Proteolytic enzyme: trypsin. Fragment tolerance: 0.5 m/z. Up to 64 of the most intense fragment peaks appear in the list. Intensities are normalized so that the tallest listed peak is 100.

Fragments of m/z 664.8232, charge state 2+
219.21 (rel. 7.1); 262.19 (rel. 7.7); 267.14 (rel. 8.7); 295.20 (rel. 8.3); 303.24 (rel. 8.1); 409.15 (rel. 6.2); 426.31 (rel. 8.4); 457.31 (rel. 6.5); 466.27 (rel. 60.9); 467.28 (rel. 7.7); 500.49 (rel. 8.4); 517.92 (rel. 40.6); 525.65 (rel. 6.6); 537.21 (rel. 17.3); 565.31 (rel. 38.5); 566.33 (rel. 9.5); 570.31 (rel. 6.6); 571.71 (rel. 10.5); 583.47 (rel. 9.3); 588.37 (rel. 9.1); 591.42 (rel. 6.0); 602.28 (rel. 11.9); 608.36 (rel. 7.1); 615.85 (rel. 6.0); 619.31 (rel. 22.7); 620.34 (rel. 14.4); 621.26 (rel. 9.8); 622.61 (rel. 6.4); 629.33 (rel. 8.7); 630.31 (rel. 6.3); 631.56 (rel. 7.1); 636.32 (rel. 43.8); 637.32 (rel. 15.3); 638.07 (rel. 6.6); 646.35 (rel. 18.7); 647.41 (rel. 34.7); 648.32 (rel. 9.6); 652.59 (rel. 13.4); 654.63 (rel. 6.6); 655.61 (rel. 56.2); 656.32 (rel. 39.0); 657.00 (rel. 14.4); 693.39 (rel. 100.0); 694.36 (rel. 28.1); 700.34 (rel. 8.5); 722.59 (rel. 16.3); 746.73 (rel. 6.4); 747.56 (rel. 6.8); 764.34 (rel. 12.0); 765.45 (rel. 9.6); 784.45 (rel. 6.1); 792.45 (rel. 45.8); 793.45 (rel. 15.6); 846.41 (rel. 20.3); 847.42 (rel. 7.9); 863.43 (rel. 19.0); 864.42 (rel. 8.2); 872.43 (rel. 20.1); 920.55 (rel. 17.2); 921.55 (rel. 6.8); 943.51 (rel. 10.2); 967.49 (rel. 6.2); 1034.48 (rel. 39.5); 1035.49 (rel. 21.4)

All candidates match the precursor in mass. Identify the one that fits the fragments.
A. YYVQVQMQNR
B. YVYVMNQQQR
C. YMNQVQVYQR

C, namely YMNQVQVYQR.

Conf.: 99%
Peak annotations:
267.14 a2
295.20 b2
303.24 y2
409.15 b3
466.27 y3
467.28 y3 13C
517.92 y8++
537.21 b4
565.31 y4
566.33 y4 13C
583.47 y9++
608.36 a5
619.31 b5-NH3
636.32 b5
637.32 b5 13C
655.61 precursor-H2O++
693.39 y5
694.36 y5 13C
764.34 b6
792.45 y6
793.45 y6 13C
846.41 b7-NH3
847.42 b7-NH3 13C
863.43 b7
864.42 b7 13C
920.55 y7
921.55 y7 13C
1034.48 y8
1035.49 y8 13C